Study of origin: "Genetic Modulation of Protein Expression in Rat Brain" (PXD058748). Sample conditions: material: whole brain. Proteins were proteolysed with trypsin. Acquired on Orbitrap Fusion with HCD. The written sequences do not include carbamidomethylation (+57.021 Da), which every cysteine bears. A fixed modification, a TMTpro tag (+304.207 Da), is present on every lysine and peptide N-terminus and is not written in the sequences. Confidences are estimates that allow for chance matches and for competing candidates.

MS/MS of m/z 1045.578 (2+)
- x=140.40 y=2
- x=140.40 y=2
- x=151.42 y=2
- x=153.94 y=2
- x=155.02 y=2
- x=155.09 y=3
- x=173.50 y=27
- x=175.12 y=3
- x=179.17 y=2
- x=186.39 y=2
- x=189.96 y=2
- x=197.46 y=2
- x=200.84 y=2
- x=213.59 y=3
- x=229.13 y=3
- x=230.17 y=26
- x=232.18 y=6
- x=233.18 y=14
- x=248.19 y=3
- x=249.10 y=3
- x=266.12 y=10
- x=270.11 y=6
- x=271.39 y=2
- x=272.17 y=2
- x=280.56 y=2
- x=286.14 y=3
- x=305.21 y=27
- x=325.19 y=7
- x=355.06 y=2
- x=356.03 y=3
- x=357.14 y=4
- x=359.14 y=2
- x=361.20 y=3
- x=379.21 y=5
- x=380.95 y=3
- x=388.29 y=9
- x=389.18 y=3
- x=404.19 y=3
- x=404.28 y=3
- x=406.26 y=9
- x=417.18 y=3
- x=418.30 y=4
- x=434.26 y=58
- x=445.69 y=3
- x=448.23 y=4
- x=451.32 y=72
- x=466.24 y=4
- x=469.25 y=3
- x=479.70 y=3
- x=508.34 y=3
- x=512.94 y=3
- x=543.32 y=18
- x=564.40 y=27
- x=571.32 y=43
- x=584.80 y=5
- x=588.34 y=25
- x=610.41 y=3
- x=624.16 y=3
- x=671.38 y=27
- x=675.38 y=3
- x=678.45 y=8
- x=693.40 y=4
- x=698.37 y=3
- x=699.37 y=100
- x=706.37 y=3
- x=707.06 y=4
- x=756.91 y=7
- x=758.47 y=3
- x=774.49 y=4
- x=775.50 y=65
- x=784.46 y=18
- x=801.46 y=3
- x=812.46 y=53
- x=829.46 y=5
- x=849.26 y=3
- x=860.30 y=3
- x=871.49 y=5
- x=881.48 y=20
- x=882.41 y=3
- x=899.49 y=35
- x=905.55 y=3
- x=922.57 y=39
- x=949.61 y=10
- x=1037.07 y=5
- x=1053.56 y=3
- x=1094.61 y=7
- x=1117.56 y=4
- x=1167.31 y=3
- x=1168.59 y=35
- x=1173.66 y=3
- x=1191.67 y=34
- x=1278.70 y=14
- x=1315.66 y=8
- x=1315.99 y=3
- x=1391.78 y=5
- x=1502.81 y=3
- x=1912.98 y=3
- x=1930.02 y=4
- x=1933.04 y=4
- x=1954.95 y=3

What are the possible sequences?
EHQISPGDFPNLK [99%]

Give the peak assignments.
266.12 = internal HQ, 270.11 = internal PGD, 305.21 = tag ion, 325.19 = internal PNL, 357.14 = internal SPGD, 379.21 = internal HQI, 406.26 = a1, 417.18 = internal PGDF, 434.26 = b1, 451.32 = y1, 466.24 = internal HQIS, 543.32 = a2, 564.40 = y2, 571.32 = b2, 584.80 = b8^2, 671.38 = a3, 678.45 = y3, 699.37 = b3, 758.47 = y4-NH3, 775.50 = y4, 784.46 = a4, 812.46 = b4, 871.49 = a5, 881.48 = b5-H2O, 899.49 = b5, 905.55 = y5-NH3, 922.57 = y5, 1037.07 = precursor-NH3^2, 1053.56 = b7, 1094.61 = y7, 1168.59 = b8, 1173.66 = y8-H2O, 1191.67 = y8, 1278.70 = y9, 1315.66 = b9, 1391.78 = y10, 1502.81 = y11-NH3

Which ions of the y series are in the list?
y1, y2, y3, y4, y5, y7, y8, y9 and y10.

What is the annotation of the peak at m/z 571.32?
m/z 571.32 is labelled b2, which refers to the first 2 residues (EH), charge 1+.